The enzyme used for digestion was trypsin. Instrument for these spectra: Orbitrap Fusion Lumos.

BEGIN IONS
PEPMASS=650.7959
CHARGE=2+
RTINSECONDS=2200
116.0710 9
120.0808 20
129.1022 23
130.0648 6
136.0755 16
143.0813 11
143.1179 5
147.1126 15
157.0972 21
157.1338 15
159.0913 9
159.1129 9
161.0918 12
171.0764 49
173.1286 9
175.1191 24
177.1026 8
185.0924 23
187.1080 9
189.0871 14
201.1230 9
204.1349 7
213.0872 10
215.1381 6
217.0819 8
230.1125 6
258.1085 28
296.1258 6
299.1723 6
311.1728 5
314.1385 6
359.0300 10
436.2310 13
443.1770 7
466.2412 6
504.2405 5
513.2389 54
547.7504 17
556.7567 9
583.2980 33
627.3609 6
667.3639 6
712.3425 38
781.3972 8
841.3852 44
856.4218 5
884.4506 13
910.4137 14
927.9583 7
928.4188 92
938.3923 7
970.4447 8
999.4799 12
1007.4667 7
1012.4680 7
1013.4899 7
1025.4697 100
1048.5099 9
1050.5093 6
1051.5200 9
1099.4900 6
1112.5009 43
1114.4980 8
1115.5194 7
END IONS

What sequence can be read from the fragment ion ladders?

At charge 2+, a precursor m/z of 650.7959 gives a neutral mass of 1299.577 Da.

y ladder as read from the C-terminus, with water plus a proton (19.018) as the base:
y1 175.1191: +156.1013 = R
y3 436.2310: +261.1119 = possibly F + N
y4 583.2980: +147.0670 = F
y5 712.3425: +129.0445 = E
y6 841.3852: +129.0427 = E
y7 928.4188: +87.0336 = S
y8 1025.4697: +97.0509 = P
y9 1112.5009: +87.0312 = S
Delta mass, final y ion to intact peptide (MH+): 188.08 = possibly S + T

Partial sequence: (188.08 Da)SPSEEF(261.1119 Da)R.

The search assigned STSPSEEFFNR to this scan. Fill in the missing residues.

- ST: calculated 188.080, observed 188.08
- FN: calculated 261.111, observed 261.1119
The whole peptide comes to 1299.573 Da, against 1299.577 measured.

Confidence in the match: secure
Assigned peaks: 175.1191: y1, 436.2310: y3, 583.2980: y4, 712.3425: y5, 841.3852: y6, 928.4188: y7, 1025.4697: y8, 513.2389: y8^2, 1112.5009: y9, 556.7567: y9^2, 189.0871: b2, 910.4137: y7-18, 1007.4667: y8-18, 547.7504: y9-18^2, 171.0764: b2-18, 258.1085: b3-18, 161.0918: a2, 157.0972: int. SP-28, 185.0924: int. SP, 217.0819: int. SE, 443.1770: int. PSEE, 120.0808: F immonium